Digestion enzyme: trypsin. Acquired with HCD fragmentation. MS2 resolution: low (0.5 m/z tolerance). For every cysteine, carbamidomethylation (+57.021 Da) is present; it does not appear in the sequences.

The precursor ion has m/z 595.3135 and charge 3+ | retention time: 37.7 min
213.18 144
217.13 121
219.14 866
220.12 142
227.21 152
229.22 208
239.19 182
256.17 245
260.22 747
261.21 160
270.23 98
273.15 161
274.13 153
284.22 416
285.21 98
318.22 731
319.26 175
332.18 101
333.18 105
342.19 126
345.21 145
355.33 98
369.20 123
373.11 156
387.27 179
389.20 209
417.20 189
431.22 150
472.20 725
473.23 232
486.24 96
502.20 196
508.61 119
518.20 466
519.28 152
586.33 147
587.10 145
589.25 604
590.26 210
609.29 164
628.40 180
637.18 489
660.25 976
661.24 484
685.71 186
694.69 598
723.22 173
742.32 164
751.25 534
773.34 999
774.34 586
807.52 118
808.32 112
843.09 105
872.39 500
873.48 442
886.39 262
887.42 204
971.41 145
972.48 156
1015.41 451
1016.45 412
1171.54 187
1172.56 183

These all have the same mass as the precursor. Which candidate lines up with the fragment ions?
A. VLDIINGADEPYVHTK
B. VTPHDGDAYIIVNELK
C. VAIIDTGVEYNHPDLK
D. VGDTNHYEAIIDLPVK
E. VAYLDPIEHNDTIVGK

Answer: C (VAIIDTGVEYNHPDLK). Matched b and y ions by option: 4 for A, 4 for B, 15 for C, 2 for D and 3 for E.

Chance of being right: 99%
Identified fragments: 256.17 a3 | 260.22 y2 | 284.22 b3 | 369.20 a4 | 472.20 y4 | 473.23 y4 isotope | 586.33 y10++ | 589.25 p-H2O+++ | 609.29 y5 | 637.18 y11++ | 694.69 y12++ | 723.22 y6 | 751.25 y13++ | 807.52 y14++ | 843.09 y15++ | 886.39 y7 | 1015.41 y8 | 1171.54 y10